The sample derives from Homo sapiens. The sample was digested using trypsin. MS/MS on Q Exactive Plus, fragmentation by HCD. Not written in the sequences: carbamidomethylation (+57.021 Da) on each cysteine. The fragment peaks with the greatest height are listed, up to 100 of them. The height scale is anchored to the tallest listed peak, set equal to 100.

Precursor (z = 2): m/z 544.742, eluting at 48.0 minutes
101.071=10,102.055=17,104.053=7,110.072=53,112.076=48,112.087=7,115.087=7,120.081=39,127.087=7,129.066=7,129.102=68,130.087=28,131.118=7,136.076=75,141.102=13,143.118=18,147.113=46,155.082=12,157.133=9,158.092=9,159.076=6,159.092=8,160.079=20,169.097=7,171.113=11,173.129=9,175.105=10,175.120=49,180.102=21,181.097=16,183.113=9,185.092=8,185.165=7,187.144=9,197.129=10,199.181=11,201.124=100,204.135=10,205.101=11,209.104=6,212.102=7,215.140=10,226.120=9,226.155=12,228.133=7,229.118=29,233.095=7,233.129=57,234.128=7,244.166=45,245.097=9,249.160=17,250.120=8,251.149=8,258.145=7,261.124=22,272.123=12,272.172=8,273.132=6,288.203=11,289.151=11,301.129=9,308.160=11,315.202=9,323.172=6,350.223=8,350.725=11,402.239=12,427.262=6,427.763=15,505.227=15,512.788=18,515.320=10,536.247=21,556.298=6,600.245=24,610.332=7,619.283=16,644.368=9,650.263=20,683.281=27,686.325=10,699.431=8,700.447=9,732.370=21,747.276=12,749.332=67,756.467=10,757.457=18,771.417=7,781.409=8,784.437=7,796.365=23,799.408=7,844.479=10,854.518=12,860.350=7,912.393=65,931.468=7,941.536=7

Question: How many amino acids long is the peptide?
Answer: The peptide is 8 residues long.

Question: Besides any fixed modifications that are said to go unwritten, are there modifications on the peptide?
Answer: Modified: yes (oxidation on M4 and oxidation on M6).

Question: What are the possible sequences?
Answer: DILM(ox)YM(ox)DR [very strong]

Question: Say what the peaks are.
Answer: 104.053 = imm M, 112.087 = imm R-NH3, 136.076 = imm Y, 158.092 = y1-NH3, 175.120 = y1, 201.124 = a2, 229.118 = b2, 536.247 = y4-CH4SO, 600.245 = y4, 683.281 = y5-CH4SO, 747.276 = y5, 796.365 = y6-CH4SO, 860.350 = y6

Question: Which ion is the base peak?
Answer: mz=201.124; ion=a2; description=the first 2 residues (DI), charge 1+, minus CO